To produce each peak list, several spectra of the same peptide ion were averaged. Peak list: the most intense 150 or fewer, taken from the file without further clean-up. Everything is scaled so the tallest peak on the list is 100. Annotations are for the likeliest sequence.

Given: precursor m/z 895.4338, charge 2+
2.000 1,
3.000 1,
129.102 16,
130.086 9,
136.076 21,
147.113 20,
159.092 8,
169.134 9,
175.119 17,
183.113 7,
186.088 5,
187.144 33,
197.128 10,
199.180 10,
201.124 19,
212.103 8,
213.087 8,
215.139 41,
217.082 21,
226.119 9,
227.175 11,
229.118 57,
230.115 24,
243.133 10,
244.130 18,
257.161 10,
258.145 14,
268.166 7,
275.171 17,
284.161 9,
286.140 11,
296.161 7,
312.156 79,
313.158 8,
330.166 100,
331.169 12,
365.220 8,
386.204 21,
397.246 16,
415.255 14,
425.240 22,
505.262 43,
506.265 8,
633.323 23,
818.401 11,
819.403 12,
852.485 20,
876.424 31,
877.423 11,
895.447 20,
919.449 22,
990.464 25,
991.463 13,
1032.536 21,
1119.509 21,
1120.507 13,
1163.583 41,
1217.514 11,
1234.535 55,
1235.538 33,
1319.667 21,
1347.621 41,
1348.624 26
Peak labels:
- b3, 330.166
- b3-H2O, 312.156
- b2, 229.118
- y10, 1234.535
- y4, 505.262
- int TL, 215.139
- y11, 1347.621
- int TL-CO, 187.144
- y10+i, 1235.538
- y7, 876.424
- y11+i, 1348.624
- y8, 990.464
- int QT, 230.115
- y5, 633.323
- b4-H2O, 425.240
- int DT, 217.082
- y9, 1119.509
- y3-H2O, 386.204
- y1, 147.113
- a2, 201.124
- y2, 275.171
- y1-H2O, 129.102
- y2-NH3, 258.145
- y8+i, 991.463
- y9+i, 1120.507
- y6, 819.403
- b3+i, 331.169
- y10-NH3, 1217.514
- int LL, 227.175
- y7+i, 877.423
- int TL-H2O, 197.128
- int LL-CO, 199.180
- y2-H2O, 257.161
- y1-NH3, 130.086
- b3-H2O+i, 313.158
- imm. W, 159.092
- int QT-H2O, 212.103
- y4+i, 506.265
Proposed sequence: LDTLLDENGWQTEQK
Match confidence: 0.99
Explained intensity: 74%; Backbone bonds with an ion: 12 of 14; Taxon: Escherichia coli; Order taken from the database: L1-D2, T12-E13

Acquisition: organism=Escherichia coli. Fragmentation method: HCD.